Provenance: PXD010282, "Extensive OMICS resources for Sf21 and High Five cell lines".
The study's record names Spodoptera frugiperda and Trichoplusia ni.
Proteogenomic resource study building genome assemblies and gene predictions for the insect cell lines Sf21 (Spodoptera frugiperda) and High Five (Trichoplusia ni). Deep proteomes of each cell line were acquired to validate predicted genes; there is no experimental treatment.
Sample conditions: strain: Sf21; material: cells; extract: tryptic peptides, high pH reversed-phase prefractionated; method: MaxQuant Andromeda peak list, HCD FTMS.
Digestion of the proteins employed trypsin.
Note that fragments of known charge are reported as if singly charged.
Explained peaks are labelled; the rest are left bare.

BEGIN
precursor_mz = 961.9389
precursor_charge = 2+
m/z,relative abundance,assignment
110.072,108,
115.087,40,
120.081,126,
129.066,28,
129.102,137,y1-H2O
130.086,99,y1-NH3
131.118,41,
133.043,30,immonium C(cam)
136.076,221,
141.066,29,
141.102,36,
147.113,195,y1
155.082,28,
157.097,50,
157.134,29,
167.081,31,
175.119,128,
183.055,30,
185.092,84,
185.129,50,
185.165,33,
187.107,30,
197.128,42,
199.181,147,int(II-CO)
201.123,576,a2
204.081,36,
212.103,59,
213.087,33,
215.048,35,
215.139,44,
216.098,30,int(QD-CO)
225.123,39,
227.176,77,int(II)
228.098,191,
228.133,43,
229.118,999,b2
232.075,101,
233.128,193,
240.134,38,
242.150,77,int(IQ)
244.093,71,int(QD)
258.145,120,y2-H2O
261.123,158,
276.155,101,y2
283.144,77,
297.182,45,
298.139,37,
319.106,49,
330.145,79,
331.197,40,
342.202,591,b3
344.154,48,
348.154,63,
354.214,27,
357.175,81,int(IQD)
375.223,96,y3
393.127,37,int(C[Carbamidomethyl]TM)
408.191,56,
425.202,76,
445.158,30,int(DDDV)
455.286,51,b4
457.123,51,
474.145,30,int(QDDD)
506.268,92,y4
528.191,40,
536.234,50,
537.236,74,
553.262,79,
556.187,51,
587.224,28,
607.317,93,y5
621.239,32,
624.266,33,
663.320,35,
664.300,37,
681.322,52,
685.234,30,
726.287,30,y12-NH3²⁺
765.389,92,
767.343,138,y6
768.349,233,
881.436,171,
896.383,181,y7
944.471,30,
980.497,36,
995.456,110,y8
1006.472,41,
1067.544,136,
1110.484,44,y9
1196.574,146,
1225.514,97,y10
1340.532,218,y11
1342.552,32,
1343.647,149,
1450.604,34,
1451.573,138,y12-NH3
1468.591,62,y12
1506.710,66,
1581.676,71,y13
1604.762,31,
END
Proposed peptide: DIIIQDDDVEC[Carbamidomethyl]TMVEK - near certain
Modifications: carbamidomethylation on C11; Calculated monoisotopic mass: 1921.8649 Da; Error: -0.9 ppm; Share of listed intensity explained: 52%; Bonds covered: 14 of 15; Order not fixed by the main ion series: D1-I2